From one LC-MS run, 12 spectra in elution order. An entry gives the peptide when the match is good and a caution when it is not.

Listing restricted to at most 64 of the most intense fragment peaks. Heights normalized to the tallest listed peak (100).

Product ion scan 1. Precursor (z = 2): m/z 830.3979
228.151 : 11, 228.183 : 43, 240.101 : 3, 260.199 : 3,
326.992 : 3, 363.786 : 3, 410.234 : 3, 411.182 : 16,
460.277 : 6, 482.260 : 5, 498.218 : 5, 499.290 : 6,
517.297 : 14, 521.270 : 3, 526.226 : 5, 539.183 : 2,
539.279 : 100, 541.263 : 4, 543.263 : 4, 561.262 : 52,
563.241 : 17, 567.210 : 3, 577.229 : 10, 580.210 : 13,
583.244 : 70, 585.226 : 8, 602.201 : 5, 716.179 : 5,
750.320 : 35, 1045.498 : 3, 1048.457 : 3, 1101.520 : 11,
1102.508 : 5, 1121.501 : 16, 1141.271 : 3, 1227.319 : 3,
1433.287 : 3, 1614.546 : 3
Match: no peptide assigned

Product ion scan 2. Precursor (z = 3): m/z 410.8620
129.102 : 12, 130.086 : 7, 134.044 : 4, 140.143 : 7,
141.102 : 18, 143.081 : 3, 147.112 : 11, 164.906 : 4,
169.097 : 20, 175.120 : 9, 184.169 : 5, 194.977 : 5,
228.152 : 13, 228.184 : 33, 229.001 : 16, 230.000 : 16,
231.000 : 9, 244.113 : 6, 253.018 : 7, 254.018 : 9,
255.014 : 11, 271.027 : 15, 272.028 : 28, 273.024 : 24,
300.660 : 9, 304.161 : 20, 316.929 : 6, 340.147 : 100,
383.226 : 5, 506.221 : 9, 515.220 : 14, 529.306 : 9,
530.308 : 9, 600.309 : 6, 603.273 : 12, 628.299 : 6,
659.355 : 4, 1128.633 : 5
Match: DNRELPSDER
ID confidence: high
Modifications: none; Theoretical neutral mass: 1229.5636 Da; Precursor error: +0.4 ppm; Intensity explained: 15%; Order not fixed by the main ion series: D1-E4, S7-D8
Peaks accounted for: {"175.12": "y1+", "304.16": "y2+", "506.22": "y4+", "603.27": "y5+", "515.22": "b4+", "628.30": "b5+", "600.31": "a5+"}

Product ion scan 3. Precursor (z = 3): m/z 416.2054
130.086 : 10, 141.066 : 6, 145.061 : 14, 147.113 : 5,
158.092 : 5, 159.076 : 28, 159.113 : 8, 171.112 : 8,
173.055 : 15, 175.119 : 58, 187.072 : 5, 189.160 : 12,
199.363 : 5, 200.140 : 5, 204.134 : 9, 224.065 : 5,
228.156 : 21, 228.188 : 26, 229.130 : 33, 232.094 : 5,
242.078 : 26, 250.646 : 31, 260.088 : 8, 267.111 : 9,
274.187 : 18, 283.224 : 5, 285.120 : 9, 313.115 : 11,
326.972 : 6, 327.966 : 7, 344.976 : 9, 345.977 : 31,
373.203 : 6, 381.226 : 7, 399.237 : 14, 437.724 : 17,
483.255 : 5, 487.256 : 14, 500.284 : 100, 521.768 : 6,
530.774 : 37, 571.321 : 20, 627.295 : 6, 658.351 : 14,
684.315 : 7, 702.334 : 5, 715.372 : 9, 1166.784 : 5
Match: unknown

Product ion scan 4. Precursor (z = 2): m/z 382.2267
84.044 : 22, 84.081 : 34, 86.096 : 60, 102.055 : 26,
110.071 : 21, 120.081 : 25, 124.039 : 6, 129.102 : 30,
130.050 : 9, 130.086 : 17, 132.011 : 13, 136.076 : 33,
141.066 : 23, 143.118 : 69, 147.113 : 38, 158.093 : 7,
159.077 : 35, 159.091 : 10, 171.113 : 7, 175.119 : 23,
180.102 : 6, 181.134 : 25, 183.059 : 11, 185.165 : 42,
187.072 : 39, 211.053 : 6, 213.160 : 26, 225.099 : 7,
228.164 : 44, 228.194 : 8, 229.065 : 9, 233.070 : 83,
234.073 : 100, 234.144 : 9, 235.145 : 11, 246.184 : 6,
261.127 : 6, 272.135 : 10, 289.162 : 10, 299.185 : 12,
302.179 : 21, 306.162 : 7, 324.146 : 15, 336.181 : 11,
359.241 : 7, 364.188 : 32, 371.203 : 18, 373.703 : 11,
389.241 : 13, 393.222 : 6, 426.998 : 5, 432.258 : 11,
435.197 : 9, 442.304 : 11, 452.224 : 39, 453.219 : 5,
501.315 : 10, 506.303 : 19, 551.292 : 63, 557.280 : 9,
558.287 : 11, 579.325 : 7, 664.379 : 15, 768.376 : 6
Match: VLVYGGR
ID confidence: high
Modifications: none; Theoretical neutral mass: 762.4388 Da; Precursor error: +0.0 ppm; Intensity explained: 25%; Order not fixed by the main ion series: none
Peaks accounted for: {"175.12": "y1+", "289.16": "y3+", "452.22": "y4+", "551.29": "y5+", "664.38": "y6+", "213.16": "b2+", "158.09": "y1-NH3+", "272.14": "y3-NH3+", "435.20": "y4-NH3+", "185.17": "a2+", "86.10": "imm(L/I)", "136.08": "imm(Y)"}

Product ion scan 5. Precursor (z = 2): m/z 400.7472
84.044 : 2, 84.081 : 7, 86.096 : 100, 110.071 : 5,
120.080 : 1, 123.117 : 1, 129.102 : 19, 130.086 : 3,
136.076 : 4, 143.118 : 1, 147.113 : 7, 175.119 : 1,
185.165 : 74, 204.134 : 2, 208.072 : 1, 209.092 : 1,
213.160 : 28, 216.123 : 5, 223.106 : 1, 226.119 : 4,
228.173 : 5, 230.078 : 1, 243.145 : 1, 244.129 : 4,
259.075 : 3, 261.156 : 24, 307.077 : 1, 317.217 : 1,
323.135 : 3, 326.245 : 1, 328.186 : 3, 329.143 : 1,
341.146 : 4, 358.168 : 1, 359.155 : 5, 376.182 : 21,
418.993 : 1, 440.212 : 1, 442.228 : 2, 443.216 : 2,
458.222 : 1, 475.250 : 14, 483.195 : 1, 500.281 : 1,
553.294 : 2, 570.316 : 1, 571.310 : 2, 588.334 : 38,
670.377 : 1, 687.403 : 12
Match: IVLVDNK
ID confidence: high
Modifications: none; Theoretical neutral mass: 799.4804 Da; Precursor error: -0.6 ppm; Intensity explained: 87%; Order not fixed by the main ion series: none
Peaks accounted for: {"147.11": "y1+", "261.16": "y2+", "376.18": "y3+", "475.25": "y4+", "588.33": "y5+", "687.40": "y6+", "213.16": "b2+", "326.25": "b3+", "129.10": "y1-H2O+", "130.09": "y1-NH3+", "243.15": "y2-H2O+", "244.13": "y2-NH3+", "358.17": "y3-H2O+", "359.16": "y3-NH3+", "458.22": "y4-NH3+", "571.31": "y5-NH3+", "670.38": "y6-NH3+", "185.17": "a2+", "230.08": "internal-DN", "328.19": "internal-LVD", "329.14": "internal-VDN", "442.23": "internal-LVDN", "84.08": "imm(K-NH3)", "86.10": "imm(L/I)"}

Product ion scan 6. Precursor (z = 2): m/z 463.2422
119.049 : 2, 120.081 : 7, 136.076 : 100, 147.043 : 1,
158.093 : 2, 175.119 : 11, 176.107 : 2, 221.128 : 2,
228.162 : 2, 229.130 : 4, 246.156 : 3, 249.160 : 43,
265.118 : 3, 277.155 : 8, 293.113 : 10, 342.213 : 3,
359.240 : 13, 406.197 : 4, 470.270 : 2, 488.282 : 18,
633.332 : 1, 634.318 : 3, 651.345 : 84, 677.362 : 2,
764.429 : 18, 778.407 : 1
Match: FTGSSWIK
ID confidence: moderate
Peaks accounted for: {"677.36": "y6+", "778.41": "y7+", "221.13": "a2+", "120.08": "imm(F)"}

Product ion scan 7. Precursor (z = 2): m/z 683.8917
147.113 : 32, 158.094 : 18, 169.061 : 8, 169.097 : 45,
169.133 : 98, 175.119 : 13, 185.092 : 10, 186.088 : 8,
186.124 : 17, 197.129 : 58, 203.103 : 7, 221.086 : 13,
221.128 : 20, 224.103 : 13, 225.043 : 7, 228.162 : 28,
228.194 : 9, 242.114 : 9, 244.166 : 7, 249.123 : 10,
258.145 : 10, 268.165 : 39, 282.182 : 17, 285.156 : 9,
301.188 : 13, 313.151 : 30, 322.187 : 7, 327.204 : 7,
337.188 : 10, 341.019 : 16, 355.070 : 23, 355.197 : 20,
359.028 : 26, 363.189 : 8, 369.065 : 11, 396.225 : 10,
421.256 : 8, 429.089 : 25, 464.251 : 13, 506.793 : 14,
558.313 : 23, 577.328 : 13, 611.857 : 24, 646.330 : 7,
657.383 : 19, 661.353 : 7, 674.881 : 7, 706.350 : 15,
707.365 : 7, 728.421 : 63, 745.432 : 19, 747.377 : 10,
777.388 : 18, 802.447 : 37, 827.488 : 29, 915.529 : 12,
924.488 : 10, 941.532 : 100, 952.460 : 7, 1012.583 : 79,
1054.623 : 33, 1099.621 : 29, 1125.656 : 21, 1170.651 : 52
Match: no confident match
Seems to contain ions of: GSPAINVAVHVFR, 2+, precursor 683.88. Ions: y1+ 175.12, b3+ 242.11, b4+ 313.15, y2+ 322.19, y3+ 421.26, y4+ 558.31, y5+ 657.38, y6+ 728.42, y7+ 827.49, y8+ 941.53, y9+ 1054.62, y10+ 1125.66

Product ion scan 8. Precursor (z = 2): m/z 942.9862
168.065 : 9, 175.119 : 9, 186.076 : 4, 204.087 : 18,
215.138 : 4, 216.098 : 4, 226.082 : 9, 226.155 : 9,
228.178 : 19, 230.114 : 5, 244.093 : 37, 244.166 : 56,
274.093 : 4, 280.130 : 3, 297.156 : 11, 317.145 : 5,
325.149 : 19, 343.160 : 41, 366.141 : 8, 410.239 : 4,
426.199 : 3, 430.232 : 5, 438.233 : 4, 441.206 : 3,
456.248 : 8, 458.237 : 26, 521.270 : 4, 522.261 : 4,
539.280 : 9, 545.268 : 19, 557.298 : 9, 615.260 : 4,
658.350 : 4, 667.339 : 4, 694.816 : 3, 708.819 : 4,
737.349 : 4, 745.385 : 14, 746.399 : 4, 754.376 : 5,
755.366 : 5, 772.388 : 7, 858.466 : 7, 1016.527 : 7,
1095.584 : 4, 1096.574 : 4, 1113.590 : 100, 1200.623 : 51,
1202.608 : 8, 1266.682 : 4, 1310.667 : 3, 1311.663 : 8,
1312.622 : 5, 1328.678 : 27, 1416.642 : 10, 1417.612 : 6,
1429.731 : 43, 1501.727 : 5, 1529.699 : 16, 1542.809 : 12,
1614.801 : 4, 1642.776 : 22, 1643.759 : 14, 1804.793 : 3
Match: NVEITEQLANGRHFTR
ID confidence: moderate
Peaks accounted for: {"175.12": "y1+", "1328.68": "y11+", "1429.73": "y12+", "1542.81": "y13+", "343.16": "b3+", "456.25": "b4+", "557.30": "b5+", "1310.67": "y11-H2O+", "1311.66": "y11-NH3+", "325.15": "b3-H2O+", "438.23": "b4-H2O+", "539.28": "b5-H2O+"}

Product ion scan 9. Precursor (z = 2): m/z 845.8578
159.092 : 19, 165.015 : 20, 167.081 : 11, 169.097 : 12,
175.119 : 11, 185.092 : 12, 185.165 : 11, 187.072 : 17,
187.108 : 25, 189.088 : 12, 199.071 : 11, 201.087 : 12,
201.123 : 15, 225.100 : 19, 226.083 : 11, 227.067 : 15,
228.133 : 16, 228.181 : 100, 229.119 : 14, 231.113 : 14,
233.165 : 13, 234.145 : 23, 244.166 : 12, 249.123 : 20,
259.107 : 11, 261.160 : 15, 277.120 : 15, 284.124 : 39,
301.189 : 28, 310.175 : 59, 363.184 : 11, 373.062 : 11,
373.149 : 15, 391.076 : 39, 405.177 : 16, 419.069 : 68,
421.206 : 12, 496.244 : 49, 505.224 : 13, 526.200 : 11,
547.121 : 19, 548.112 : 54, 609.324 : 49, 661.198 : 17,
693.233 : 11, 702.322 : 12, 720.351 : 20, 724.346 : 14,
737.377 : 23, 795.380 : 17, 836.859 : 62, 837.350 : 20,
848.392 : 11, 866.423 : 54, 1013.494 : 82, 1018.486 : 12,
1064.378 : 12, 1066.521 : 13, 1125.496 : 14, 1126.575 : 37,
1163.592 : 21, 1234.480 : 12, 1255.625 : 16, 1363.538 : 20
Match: unassigned

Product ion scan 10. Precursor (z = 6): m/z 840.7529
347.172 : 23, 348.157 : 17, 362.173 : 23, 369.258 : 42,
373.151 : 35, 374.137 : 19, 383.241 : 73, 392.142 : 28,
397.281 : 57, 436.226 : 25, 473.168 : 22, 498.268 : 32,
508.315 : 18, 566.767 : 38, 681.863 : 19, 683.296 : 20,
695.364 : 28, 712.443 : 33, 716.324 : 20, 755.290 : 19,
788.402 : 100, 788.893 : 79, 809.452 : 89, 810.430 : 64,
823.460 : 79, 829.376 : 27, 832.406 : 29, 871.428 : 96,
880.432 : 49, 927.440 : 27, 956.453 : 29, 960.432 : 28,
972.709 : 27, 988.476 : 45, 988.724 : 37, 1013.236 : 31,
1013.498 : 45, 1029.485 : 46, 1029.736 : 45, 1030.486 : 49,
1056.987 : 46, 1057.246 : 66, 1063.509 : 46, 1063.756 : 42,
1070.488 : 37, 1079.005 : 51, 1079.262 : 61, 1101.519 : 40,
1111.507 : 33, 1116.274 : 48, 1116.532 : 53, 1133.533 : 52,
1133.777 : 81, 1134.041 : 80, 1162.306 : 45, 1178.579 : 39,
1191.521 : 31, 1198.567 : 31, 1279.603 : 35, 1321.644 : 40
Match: unassigned

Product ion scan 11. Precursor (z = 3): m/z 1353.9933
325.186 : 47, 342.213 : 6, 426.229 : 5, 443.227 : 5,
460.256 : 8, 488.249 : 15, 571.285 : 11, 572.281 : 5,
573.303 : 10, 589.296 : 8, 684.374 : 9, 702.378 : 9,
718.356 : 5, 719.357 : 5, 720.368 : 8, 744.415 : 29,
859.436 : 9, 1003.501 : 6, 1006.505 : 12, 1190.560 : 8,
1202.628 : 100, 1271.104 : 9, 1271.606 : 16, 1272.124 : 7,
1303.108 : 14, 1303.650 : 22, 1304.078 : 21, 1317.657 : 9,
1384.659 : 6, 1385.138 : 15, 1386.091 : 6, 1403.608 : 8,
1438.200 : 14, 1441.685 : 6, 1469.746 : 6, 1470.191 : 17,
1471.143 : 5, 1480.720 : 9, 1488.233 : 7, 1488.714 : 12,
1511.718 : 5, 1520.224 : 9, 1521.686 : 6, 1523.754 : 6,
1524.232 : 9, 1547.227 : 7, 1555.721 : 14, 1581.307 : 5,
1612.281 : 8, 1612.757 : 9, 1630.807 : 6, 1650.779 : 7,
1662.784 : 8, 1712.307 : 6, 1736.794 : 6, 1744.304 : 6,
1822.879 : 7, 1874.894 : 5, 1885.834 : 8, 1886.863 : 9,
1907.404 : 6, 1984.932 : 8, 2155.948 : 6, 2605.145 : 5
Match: TFPNLYTLATGLYPESHGIVGNSM(ox)YDPVFDATFHLR
ID confidence: high
Modifications: oxidation on M24; Theoretical neutral mass: 4058.9513 Da; Precursor error: +1.7 ppm; Intensity explained: 57%; Order not fixed by the main ion series: T1-L5, T10-L12, P14-I19, G21-M24, P27-V28, A31-H34, L35-R36
Peaks accounted for: {"744.42": "y6+", "859.44": "y7+", "1006.51": "y8+", "1202.63": "y10+", "1317.66": "y11+", "1480.72": "y12+", "1885.83": "y16+", "1984.93": "y17+", "1303.11": "y23++", "1384.66": "y24++", "1520.22": "y27++", "1555.72": "y28++", "1612.28": "y29++", "1662.78": "y30++", "1744.30": "y31++", "573.30": "b5+", "1886.86": "b34++", "1650.78": "y14-CH4SO+", "1271.10": "y23-CH4SO++", "1511.72": "y27-NH3++", "1547.23": "y28-NH3++", "1630.81": "y30-CH4SO++", "718.36": "b6-H2O+", "325.19": "internal-PNL", "488.25": "internal-PNLY", "589.30": "internal-PNLYT", "702.38": "internal-PNLYTL", "1271.61": "y23-CH4SO++ isotope"}

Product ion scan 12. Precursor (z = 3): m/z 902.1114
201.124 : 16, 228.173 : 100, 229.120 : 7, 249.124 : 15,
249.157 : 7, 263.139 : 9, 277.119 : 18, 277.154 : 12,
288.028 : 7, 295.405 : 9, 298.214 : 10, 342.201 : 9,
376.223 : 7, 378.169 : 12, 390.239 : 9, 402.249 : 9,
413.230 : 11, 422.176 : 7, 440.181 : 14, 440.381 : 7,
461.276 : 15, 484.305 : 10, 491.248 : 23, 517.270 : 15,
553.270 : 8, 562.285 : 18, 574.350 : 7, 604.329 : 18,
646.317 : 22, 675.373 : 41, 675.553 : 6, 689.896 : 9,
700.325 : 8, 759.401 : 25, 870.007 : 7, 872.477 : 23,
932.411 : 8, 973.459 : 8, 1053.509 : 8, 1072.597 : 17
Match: no reliable match
Seems to contain ions of: EFYLFPTVFDENESLLLEDNIR, 3+, precursor 901.78. Ions: b2+ 277.12, y3+ 402.25, b3+ 440.18, y4+ 517.27, y5+ 646.32, y6+ 759.40, y9+ 1072.60

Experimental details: The sample was obtained from Homo sapiens. Round-robin benchmarking of clinical proteomics workflows: six laboratories analysed the same pooled human plasma and cerebrospinal fluid samples with their own best-practice sample preparation and LC-MS setups, in two rounds before and after sharing protocols. Workflows were compared for identifications, data completeness, retention time and quantitative precision, and inter-laboratory reproducibility. The enzyme used for digestion was trypsin. Ion dissociation was performed by HCD.